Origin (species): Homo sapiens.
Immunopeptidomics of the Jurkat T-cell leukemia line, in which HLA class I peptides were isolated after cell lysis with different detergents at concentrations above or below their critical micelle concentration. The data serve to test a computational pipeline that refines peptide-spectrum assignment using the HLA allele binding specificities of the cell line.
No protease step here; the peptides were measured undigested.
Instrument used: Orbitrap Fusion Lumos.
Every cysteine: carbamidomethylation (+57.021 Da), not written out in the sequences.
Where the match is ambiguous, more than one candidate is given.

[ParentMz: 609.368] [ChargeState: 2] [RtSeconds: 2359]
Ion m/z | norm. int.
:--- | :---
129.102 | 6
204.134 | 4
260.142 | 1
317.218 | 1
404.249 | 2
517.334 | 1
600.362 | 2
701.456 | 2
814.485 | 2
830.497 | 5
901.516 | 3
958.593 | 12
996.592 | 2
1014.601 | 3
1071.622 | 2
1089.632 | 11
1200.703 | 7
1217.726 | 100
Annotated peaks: y2 +GK 204.134, y3 +I 317.218, y4 +S 404.249, y5 +L 517.334, y7 +AL 701.456, y8 +E 830.497, y9 +K 958.593, y10 +M 1089.632, b2 +KM 260.142, b7 814.485, b8 +S 901.516, b9 +I 1014.601, b10 +G 1071.622, y1-H2O 129.102, b9-H2O 996.592, prec-H2O++ 600.362, prec 1217.726
Sequences that fit:
1) KMKEALLSIGK: very high, 99%
PTMs: none
Calculated monoisotopic mass: 1216.7213 Da
Intensity explained: 96%
Cleavages seen: 9 of 10
Protein's organism: Homo sapiens
Observed mass: 1216.721 Da